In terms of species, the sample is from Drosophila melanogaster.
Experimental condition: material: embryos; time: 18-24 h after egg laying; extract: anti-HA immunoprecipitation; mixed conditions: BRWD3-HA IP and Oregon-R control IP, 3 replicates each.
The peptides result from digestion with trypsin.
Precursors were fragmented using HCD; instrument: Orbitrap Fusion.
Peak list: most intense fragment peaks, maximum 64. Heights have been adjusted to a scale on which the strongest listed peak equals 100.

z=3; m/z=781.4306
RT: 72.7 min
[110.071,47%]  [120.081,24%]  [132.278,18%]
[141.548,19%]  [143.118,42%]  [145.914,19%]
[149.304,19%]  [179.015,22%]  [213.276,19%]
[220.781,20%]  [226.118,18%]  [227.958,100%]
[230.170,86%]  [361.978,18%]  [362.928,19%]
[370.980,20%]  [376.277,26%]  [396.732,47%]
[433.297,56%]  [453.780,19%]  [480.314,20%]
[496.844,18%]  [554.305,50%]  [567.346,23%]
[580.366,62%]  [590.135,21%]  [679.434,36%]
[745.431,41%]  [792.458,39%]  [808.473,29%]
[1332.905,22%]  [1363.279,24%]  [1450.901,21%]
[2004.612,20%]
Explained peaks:
| m/z | ion |
|---|---|
| 110.071 | immonium H |
| 120.081 | immonium F |
| 226.118 | PQ internal |
| 230.170 | tag ion |
| 376.277 | y1 |
| 396.732 | b5^2+ |
| 433.297 | y2 |
| 480.314 | b2 |
| 554.305 | b8^2+ |
| 567.346 | b3 |
| 580.366 | y3 |
| 679.434 | y4 |
| 792.458 | b5 |
| 808.473 | y5 |
Best candidate: (+229.16)-LHSPQLSDAENLEVFGK(+229.16)
Confidence: 99%
Close rivals: n/a
Modified residues: a TMT 6/10/11-plex tag on the N-terminus and a TMT 6/10/11-plex tag on K17
Chemical formula: C99[13C]8H170N24[15N]2O32
Theoretical neutral mass: 2341.2684 Da
Mass error: +0.7 ppm
Matched intensity: 52%
Backbone bonds with an ion: 9 of 16
From protein: 6-pyruvoyl tetrahydrobiopterin synthase (pr, P48611)
Residues: 21-37
Observed mass: 2341.270 Da